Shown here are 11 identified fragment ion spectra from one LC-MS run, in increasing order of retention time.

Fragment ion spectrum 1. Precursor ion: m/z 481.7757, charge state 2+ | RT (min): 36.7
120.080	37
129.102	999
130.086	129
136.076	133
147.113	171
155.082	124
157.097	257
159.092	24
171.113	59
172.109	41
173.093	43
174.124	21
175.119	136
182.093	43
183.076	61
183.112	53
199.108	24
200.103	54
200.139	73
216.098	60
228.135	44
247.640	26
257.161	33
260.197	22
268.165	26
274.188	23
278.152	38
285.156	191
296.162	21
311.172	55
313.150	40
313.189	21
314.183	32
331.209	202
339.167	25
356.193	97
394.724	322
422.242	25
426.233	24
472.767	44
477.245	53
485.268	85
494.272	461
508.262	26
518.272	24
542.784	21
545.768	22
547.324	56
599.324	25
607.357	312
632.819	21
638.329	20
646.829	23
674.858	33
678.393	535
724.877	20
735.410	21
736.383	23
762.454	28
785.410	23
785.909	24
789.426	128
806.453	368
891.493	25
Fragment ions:
ion	m/z
y1	175.119
y2	274.188
y3	331.209
y4	494.272
y4 2+	247.640
y5	607.357
y6	678.393
y7	806.453
b2	157.097
b3	285.156
b4	356.193
y3-NH3	314.183
y4-NH3	477.245
y7-NH3	789.426
b4-NH3	339.167
a2	129.102
a3	257.161
p-H2O 2+	472.767
int QA-CO	172.109
int QA	200.103
int VQ-CO	200.139
int VQ	228.135
int QAI	313.189
imm(Y)	136.076
Likeliest peptide: GVQAIYGVR
Estimated probability: 99%
Cleavages seen: 7 of 8

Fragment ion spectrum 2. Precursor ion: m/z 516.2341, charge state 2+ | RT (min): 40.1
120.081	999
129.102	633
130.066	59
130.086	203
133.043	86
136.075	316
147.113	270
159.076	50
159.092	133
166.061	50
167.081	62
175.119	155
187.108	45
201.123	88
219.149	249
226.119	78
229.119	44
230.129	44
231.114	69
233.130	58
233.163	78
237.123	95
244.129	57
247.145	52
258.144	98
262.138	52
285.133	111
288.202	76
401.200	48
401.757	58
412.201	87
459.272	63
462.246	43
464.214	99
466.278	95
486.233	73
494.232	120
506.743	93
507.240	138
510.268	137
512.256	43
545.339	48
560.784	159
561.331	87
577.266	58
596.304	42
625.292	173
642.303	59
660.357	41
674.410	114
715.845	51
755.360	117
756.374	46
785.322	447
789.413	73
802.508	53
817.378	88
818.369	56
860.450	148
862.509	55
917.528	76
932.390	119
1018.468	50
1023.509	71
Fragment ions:
ion	m/z
y1	175.119
y4	510.268
y5	625.292
y6	785.322
y7	932.390
b2	247.145
a2	219.149
imm(F)	120.081
imm(C(cam))	133.043
Likeliest peptide: VFC[+57.0215]DFSTR
Estimated probability: 99%
Cleavages seen: 5 of 7

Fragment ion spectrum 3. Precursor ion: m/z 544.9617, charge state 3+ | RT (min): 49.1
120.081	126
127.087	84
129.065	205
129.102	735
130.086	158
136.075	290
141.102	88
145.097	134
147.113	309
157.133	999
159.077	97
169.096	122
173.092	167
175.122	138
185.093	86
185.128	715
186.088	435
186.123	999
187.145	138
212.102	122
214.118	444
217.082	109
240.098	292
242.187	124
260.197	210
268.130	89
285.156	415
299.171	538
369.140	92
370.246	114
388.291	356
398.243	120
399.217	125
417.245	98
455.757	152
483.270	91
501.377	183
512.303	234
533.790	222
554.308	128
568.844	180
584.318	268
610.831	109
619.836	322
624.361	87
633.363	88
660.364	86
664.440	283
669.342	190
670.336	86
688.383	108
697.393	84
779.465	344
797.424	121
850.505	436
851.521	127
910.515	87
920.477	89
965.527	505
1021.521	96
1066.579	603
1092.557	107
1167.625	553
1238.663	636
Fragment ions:
ion	m/z
y1	175.122
y3	417.245
y4	554.308
y5	669.342
y6	797.424
y6 2+	399.217
y7	910.515
y7 2+	455.757
y8 2+	512.303
y9 2+	568.844
y11 2+	697.393
b2	240.098
b3	369.140
y10-NH3 2+	624.361
y11-H2O 2+	688.383
a2	212.102
Likeliest peptide: [-17.0265]-QQEQLLLKDHLER
Estimated probability: 90%
Cleavages seen: 10 of 12

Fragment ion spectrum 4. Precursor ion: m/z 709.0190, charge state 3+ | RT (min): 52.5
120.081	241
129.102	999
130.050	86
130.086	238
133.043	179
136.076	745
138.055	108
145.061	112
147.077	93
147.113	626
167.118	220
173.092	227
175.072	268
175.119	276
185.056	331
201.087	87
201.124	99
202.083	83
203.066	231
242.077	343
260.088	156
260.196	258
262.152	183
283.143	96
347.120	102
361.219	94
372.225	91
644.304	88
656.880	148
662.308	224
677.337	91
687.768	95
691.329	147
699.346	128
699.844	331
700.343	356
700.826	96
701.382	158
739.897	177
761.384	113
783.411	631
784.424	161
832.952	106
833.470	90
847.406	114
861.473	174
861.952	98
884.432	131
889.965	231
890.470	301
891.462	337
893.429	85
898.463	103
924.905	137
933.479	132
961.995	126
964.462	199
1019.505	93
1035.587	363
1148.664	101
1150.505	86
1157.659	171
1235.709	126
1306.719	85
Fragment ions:
ion	m/z
y1	147.113
y2	260.196
y9	1035.587
y10	1148.664
y11	1235.709
y12	1306.719
y14 2+	739.897
y15 2+	783.411
y16 2+	832.952
y17 2+	861.473
y18 2+	889.965
y19 2+	933.479
y20 2+	961.995
b2	203.066
b3	260.088
b4	347.120
y1-H2O	129.102
y1-NH3	130.086
b2-H2O	185.056
b3-H2O	242.077
b20-NH3 2+	924.905
a2	175.072
int SG	145.061
int SI	201.124
int GSG	202.083
imm(F)	120.081
y18 2+ iso1	890.470
Likeliest peptide: DSGSGGVSGDASIGFNKETVIK
Estimated probability: 99%
Cleavages seen: 13 of 21

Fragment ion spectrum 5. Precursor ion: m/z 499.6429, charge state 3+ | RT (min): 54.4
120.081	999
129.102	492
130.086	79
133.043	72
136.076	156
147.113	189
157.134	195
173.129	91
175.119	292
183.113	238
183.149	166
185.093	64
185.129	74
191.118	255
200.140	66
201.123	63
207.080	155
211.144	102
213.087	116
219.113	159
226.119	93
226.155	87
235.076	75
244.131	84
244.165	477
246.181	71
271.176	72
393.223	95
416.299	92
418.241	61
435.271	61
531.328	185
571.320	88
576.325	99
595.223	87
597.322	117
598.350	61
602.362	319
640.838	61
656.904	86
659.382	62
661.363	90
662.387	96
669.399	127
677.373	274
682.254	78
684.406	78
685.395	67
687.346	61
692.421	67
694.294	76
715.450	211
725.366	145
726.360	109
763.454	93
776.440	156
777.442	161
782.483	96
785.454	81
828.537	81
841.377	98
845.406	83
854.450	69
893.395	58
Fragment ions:
ion	m/z
y1	175.119
y3	416.299
y4	531.328
y5	602.362
y6	715.450
y7	828.537
y11 2+	656.904
y12 2+	692.421
b2	185.129
b5 2+	271.176
b6	669.399
b7	782.483
y3-NH3 2+	200.140
a2	157.134
Likeliest peptide: LAKDLQILADKLR
Estimated probability: 99%
Cleavages seen: 9 of 12

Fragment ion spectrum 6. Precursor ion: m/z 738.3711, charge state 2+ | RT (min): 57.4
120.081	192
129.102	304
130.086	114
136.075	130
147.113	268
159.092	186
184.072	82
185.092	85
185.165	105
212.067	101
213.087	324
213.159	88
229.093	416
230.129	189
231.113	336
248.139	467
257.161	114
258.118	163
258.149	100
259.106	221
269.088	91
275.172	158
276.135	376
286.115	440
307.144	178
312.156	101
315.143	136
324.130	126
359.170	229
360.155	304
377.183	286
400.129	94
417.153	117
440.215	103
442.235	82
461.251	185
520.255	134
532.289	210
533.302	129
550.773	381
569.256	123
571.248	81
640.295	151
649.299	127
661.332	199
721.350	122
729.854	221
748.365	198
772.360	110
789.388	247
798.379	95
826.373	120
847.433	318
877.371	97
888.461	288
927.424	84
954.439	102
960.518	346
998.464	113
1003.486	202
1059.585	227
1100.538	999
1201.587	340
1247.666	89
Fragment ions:
ion	m/z
y1	147.113
y2	307.144
y4	520.255
y5	649.299
y6	748.365
y7	847.433
y8	960.518
y9	1059.585
b2	229.093
b3	286.115
b4	417.153
y1-H2O	129.102
y1-NH3	130.086
b2-NH3	212.067
b3-NH3	269.088
b4-NH3	400.129
a3	258.118
p-NH3 2+	729.854
Likeliest peptide: NNGMVIVVENVC[+57.0215]K
Estimated probability: 99%
Cleavages seen: 10 of 12
Likely interfering peptide: QFTPDVQEAWQK/2 at m/z 738.86, with y2 275.172, b2 276.135, b3 377.183, y3 461.251, y4 532.289, y5 661.332, y6 789.388, y7 888.461, y8 1003.486, y9 1100.538, y10 1201.587

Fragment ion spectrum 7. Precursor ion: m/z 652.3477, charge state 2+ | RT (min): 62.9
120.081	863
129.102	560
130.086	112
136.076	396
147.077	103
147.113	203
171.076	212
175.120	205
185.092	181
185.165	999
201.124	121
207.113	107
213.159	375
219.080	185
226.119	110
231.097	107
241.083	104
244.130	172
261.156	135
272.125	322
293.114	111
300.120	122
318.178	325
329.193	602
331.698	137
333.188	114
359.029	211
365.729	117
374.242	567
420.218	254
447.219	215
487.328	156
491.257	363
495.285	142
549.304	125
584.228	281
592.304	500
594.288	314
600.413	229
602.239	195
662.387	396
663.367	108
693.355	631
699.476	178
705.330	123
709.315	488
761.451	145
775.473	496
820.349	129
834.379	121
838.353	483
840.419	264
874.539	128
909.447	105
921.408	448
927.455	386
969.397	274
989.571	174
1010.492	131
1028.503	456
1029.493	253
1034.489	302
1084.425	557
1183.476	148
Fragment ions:
ion	m/z
y1	147.113
y3	374.242
y4	487.328
y5	600.413
y6	699.476
y1-H2O	129.102
y1-NH3	130.086
b2-H2O	241.083
a2	231.097
Likeliest peptide: EETNMVIINIK
Estimated probability: 85%
Cleavages seen: 5 of 10
Likely interfering peptide: KKYELLVDMEDFEGNK/3 at m/z 653.32, with y2 261.156, y3 318.178, y4 447.219, b4 549.304, y5 594.288, b5 662.387, y6 709.315, b6 775.473, b7 874.539, y8 969.397, b8 989.571, y9 1084.425

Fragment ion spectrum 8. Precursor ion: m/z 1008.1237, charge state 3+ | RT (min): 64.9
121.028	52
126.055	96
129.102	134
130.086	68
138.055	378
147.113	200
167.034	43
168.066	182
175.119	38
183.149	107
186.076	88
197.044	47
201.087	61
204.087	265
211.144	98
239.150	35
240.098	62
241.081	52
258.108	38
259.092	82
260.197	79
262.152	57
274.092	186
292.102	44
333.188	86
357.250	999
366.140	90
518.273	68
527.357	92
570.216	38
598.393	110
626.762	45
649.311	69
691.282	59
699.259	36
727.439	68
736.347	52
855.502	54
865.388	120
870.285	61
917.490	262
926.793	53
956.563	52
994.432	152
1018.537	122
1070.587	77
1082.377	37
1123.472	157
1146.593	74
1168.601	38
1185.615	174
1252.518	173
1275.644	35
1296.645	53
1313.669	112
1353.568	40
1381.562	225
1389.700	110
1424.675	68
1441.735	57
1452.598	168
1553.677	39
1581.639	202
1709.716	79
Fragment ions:
ion	m/z
y1	147.113
y2	260.197
y3	357.250
y5	527.357
y6	598.393
y7	727.439
y8	855.502
y10	1070.587
y11	1185.615
y12	1313.669
y13	1441.735
b4	518.273
b5	649.311
b6	736.347
b7	865.388
b8	994.432
b9	1123.472
b10	1252.518
b10 2+	626.762
b11	1381.562
b11 2+	691.282
b12	1452.598
b13	1581.639
y1-H2O	129.102
y1-NH3	130.086
y12-NH3	1296.645
b2-NH3	239.150
a11	1353.568
int IP-CO	183.149
int EA	201.087
int IP	211.144
int EQ-H2O	240.098
int EE-H2O	241.081
int EQ	258.108
int EE	259.092
Likeliest peptide: VRFDMSEEEEEAEQQDNTQEAGIPLK
Estimated probability: 99%
Cleavages seen: 20 of 25

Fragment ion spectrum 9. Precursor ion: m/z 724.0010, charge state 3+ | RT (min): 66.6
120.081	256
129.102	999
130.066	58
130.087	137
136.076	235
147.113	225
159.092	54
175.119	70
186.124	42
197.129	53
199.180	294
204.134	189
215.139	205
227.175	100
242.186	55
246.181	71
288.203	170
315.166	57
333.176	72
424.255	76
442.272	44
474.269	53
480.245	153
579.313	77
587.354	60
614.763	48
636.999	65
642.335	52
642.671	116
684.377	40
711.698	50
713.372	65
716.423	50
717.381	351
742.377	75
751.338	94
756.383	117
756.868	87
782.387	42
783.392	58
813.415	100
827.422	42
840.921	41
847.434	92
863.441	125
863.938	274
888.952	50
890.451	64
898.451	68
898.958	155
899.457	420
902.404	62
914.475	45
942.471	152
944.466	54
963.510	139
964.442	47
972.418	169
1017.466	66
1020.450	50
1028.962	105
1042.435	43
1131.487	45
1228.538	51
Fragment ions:
ion	m/z
y1	147.113
y2	204.134
y3	333.176
y4	480.245
y5	579.313
y6	742.377
y7	902.404
y9	1131.487
y10	1228.538
y10 2+	614.763
y15 2+	972.418
y16 2+	1028.962
b2	227.175
b6	756.383
b7	942.471
y1-H2O	129.102
y1-NH3	130.087
y2-H2O	186.124
y3-H2O	315.166
y16-NH3 2+	1020.450
a2	199.180
a7	914.475
imm(F)	120.081
imm(Y)	136.076
imm(W)	159.092
Likeliest peptide: ILEERDWPNDC[+57.0215]YVFEGK
Estimated probability: 99%
Cleavages seen: 12 of 16

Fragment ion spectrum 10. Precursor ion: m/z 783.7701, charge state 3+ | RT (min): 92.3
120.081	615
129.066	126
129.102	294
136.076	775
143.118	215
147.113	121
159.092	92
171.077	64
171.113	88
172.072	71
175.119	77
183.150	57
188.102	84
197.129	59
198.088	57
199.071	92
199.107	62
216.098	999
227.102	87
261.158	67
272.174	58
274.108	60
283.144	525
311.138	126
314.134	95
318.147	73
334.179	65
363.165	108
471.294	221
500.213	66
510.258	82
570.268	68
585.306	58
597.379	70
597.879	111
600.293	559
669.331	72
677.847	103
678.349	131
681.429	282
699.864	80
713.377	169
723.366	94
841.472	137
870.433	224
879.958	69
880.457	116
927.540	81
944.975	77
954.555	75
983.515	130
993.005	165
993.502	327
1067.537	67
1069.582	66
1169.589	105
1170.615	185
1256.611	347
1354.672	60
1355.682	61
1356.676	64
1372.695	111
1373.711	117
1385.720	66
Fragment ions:
ion	m/z
y1	147.113
y3	261.158
y5	471.294
y7	681.429
b2	171.113
b3	334.179
y1-H2O	129.102
a2	143.118
imm(F)	120.081
imm(Y)	136.076
Likeliest peptide: AVYYLNNERFTIAIPLPLGGK
Estimated probability: 90%
Cleavages seen: 6 of 20

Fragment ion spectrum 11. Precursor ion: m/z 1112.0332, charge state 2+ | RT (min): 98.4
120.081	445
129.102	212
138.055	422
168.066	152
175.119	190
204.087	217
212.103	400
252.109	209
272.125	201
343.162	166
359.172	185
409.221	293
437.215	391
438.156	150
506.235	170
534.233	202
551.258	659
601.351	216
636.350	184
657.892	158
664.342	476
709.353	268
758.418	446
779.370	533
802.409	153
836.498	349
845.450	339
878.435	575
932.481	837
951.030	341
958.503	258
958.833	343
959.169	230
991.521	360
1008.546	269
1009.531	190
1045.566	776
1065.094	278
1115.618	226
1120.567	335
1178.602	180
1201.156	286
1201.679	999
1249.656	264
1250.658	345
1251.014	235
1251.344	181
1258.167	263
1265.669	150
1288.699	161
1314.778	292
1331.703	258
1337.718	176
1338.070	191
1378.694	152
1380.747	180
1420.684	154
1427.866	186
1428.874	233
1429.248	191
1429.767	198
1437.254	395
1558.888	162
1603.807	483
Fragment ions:
ion	m/z
y6	709.353
y10	1178.602
y11	1249.656
y12	1378.694
y14	1603.807
y14 2+	802.409
b3	272.125
b5	506.235
a2	129.102
imm(F)	120.081
y11 iso1	1250.658
Likeliest peptide: GVDFSNPQEAEQLVNSFVDK
Estimated probability: 90%
Cleavages seen: 7 of 19

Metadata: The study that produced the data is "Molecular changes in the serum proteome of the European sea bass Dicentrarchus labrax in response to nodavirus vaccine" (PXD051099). This one is from Dicentrarchus labrax. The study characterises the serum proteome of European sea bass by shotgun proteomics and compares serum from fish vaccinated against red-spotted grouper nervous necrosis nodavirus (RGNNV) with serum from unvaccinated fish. Conditions of this sample: material: blood serum. The digesting enzyme was trypsin. Mass spectrometer: Orbitrap Exploris 480.